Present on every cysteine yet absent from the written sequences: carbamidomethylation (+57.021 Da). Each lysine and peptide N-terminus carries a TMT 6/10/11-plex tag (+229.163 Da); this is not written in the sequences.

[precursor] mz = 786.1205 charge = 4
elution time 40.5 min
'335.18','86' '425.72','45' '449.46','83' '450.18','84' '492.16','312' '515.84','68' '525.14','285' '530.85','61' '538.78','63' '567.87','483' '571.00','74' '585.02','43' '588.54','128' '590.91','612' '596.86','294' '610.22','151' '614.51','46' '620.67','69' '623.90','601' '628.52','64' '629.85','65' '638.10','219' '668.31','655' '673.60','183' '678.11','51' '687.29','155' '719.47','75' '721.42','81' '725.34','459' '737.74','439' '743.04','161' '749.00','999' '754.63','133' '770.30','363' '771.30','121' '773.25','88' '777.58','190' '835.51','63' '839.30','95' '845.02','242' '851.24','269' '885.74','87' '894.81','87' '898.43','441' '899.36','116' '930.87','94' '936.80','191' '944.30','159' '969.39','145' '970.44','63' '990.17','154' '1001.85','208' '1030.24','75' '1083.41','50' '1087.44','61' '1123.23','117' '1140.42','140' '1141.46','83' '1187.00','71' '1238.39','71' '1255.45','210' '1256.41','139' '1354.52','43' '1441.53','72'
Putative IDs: {"GREPGGVGHVVAQVQSVDGNAQCCDCR": "very strong, 99%"}
Modified residues: only the fixed ones
Formula: C122[13C]4H206N43[15N]O44S3
Cleavages seen: 18 of 26
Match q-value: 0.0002
From protein: Arf-GAP with coiled-coil, ANK repeat and PH domain-containing protein 1 (ACAP1, Q15027)
Protein positions: 398-424
Organism: Homo sapiens
Observed mass: 3140.453 Da
Order not shown by the fragments: G1-H9
Ions assigned:
335.18: y2+
450.18: y3+
492.16: b13+++
525.14: b14+++
538.78: b9++
567.87: b15+++
571.00: y9++
588.54: b10++
596.86: b16+++
610.22: y4+
628.52: y10++
629.85: b17+++
638.10: b11++
668.31: b18+++
673.60: b12++
678.11: y11++
687.29: b19+++
721.42: y12++
725.34: b20+++
737.74: b13++
749.00: b21+++
770.30: y5+
771.30: y5+ 13C
845.02: b23+++
851.24: b15++
885.74: b16-H2O++
894.81: b16++
898.43: y6+
899.36: y6+ 13C
936.80: b25+++
944.30: b17++
969.39: y7+
970.44: y7+ 13C
990.17: b26+++
1001.85: b18++
1030.24: b19++
1083.41: y8+
1087.44: b20++
1140.42: y9+
1141.46: y9+ 13C
1187.00: b22++
1238.39: y10-NH3+
1255.45: y10+
1256.41: y10+ 13C
1354.52: y11+
1441.53: y12+

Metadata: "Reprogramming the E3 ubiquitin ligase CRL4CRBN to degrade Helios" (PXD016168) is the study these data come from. The origin of the sample is Homo sapiens. Recorded for this sample: run type: fraction series; strain: Jurkat; material: cells; health: T-cell acute lymphoblastic leukemia cell line; time: 4 hours; tmt channels: vehicle (DMSO) x3, ALV1 1 µM, ALV2 1 µM; fraction: 9. Enzymatic digestion was performed using trypsin. The instrument in this experiment was Orbitrap Fusion Lumos; ions were fragmented by CID. Low-resolution MS/MS; allow 0.5 m/z on fragment masses.